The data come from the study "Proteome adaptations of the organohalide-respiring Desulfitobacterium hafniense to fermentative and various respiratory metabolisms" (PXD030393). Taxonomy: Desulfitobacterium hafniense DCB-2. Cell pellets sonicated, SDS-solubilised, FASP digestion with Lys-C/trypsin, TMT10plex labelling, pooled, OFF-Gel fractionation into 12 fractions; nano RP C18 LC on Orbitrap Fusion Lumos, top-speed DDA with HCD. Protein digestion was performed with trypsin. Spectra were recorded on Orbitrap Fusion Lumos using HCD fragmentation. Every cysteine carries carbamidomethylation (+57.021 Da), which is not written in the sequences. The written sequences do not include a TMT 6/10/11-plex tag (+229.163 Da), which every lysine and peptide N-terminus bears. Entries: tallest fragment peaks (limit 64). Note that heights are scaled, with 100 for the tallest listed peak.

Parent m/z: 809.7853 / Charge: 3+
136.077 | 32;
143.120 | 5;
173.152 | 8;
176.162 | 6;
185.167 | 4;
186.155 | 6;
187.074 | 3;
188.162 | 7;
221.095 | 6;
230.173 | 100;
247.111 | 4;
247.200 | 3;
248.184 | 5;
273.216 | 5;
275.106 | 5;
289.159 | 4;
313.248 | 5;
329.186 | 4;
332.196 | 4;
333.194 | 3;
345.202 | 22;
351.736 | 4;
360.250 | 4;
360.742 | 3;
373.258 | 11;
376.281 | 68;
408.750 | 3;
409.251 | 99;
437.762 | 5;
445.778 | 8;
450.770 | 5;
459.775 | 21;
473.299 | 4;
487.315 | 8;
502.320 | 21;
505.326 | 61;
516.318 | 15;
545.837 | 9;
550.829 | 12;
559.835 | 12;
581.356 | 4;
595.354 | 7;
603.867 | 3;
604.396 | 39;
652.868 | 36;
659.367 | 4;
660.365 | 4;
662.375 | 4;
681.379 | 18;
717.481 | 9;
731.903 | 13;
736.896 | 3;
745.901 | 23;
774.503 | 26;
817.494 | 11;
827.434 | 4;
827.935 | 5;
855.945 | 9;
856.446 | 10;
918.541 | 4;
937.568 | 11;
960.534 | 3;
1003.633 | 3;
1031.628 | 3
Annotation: {"y1": 376.281, "y2": 505.326, "y3": 604.396, "y4": 717.481, "y5": 774.503, "y6": 937.568, "b1": 345.202, "b2²⁺": 351.736, "b3": 817.494, "b3²⁺": 409.251, "b4": 918.541, "b4²⁺": 459.775, "b5": 1031.628, "b5²⁺": 516.318, "b6²⁺": 559.835, "b7²⁺": 595.354, "b8²⁺": 652.868, "b9²⁺": 681.379, "b10²⁺": 745.901, "b11²⁺": 827.434, "b12²⁺": 855.945, "y2-H2O": 487.315, "b4-H2O²⁺": 450.770, "b6-H2O²⁺": 550.829, "b10-H2O²⁺": 736.896, "a5": 1003.633, "int(AD)": 187.074, "int(YG)": 221.095, "int(KD)": 473.299, "Y immonium": 136.077, "whole tag": 230.173, "b11²⁺ 13C": 827.935, "b12²⁺ 13C": 856.446}
Leading candidate: DKDTLSADGEYGLVEK [0.99]
Mods: only the fixed ones; Elemental formula: C98[13C]12H178N21[15N]3O36; Precursor mass error: +7.9 ppm; Bond coverage: 15 of 15; From protein: Major membrane immunogen, membrane-anchored lipoprotein (Dhaf_1503, B8FP30); Location: 214-229; Taxon: Desulfitobacterium hafniense; Measured neutral mass: 2426.334 Da